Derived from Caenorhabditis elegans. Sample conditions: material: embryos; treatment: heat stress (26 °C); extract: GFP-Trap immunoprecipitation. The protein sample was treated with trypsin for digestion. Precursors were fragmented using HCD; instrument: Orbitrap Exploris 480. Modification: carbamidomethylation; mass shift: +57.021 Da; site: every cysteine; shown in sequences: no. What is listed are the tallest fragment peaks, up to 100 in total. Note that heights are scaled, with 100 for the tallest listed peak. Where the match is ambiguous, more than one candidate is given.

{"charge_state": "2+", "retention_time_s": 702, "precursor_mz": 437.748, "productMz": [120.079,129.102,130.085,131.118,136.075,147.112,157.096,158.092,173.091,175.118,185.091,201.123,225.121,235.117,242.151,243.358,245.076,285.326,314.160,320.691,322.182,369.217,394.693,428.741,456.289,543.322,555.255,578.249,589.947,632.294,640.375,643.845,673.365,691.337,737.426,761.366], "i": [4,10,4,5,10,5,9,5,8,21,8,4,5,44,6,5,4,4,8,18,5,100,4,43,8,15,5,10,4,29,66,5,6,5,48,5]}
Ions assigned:
175.118 → y_1
456.289 → y_4
543.322 → y_5
640.375 → y_6
320.691 → y_6 2+
737.426 → y_7
369.217 → y_7 2+
235.117 → b_2
158.092 → y_1-NH3
314.160 → b_3-H2O
428.741 → precursor-H2O 2+
157.096 → internal PS-CO
185.091 → internal PS
Proposed peptide: HPPSPIAR
Confidence: confident, 99%
Modifications: none
Explained intensity: 72%
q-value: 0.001
Source protein: Zinc finger protein lin-13 (lin-13, Q11107)
Location: 317-324
Precursor neutral mass: 873.481 Da